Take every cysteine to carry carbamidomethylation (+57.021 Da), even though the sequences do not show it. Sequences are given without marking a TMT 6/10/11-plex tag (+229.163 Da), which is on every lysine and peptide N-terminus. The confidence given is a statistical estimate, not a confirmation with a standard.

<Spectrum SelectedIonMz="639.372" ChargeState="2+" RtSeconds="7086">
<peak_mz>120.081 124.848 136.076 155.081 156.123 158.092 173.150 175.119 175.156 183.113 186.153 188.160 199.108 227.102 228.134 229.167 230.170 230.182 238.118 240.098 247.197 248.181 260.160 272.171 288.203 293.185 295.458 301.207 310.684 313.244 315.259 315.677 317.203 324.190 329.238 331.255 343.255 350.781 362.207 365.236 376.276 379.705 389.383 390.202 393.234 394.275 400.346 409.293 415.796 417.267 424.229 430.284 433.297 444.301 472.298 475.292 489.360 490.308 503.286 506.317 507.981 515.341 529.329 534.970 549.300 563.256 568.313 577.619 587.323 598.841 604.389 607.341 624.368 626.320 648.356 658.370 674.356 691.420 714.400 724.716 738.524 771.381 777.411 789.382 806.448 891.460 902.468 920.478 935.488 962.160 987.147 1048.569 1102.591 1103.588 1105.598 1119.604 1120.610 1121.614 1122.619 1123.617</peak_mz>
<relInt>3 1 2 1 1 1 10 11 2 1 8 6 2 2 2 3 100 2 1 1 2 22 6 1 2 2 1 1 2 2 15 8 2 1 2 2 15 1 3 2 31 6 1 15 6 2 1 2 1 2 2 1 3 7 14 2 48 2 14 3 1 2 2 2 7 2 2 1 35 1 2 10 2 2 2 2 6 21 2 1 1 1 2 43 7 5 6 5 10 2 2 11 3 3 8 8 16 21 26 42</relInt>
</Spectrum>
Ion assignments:
376.276  y1+
489.360  y2+
604.389  y3+
691.420  y4+
806.448  y5+
935.488  y6+
343.255  b1+
472.298  b2+
587.323  b3+
674.356  b4+
789.382  b5+
902.468  b6+
315.259  a1+
444.301  a2+
230.170  whole tag
Possible peptides:
  LEDSDLK	99%
Mods: only the fixed ones | Cleavages seen: 6 of 6 | Observed mass: 1276.729 Da | Residues the ladder does not order: none

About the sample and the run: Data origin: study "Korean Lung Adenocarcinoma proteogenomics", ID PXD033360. The sample analysed here came from Homo sapiens. Experimental condition: material: lung tissue; clinical group: never-smoker lung adenocarcinoma without EGFR or ALK alteration; extract: tryptic peptides, high-pH reversed-phase fraction, global proteome; fraction: 2. enzyme=trypsin. The peptide ions were fragmented by HCD; the mass spectrometer was Q Exactive.